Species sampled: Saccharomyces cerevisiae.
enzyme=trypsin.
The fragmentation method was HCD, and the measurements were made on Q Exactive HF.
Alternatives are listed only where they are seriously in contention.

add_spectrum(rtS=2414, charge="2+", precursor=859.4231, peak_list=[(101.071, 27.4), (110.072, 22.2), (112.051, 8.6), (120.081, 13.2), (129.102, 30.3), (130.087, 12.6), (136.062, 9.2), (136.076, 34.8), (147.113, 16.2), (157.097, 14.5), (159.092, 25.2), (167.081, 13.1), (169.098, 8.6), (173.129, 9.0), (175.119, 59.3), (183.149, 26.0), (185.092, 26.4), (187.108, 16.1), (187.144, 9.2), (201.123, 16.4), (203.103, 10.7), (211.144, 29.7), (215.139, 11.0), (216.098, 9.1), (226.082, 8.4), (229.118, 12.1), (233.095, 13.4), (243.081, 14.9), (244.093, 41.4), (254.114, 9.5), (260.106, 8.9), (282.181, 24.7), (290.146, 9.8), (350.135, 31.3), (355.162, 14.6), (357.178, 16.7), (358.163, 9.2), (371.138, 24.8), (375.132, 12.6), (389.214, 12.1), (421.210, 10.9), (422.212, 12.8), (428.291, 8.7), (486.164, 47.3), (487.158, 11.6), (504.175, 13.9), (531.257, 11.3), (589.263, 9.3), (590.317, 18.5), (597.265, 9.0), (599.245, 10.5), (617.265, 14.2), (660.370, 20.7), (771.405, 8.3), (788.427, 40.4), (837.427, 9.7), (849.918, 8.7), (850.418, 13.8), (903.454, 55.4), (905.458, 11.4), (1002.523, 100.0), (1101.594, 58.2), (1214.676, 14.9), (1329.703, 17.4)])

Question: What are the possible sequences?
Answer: EMQDLVVDQGTIVDR (firm)

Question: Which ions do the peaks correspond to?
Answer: {"1002.523": "y9", "175.119": "y1", "1101.594": "y10", "903.454": "y8", "486.164": "b4-H2O", "244.093": "QD internal", "788.427": "y7", "101.071": "Imm-Q", "371.138": "b3-H2O", "660.370": "y6", "1329.703": "y12", "357.178": "QDL internal", "201.123": "DL-CO internal", "1214.676": "y11", "243.081": "b2-H2O", "617.265": "b5", "504.175": "b4", "850.418": "precursor-H2O²⁺", "233.095": "a2", "375.132": "MQD internal", "229.118": "DL internal", "389.214": "y3", "215.139": "TI internal", "599.245": "b5-H2O", "290.146": "y2", "589.263": "a5", "187.144": "TI-CO internal", "216.098": "QD-CO internal", "260.106": "MQ internal", "771.405": "y7-NH3"}

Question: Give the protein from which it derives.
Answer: t-SNARE affecting a late Golgi compartment protein 2 (TLG2, Q08144), residues 270 to 284.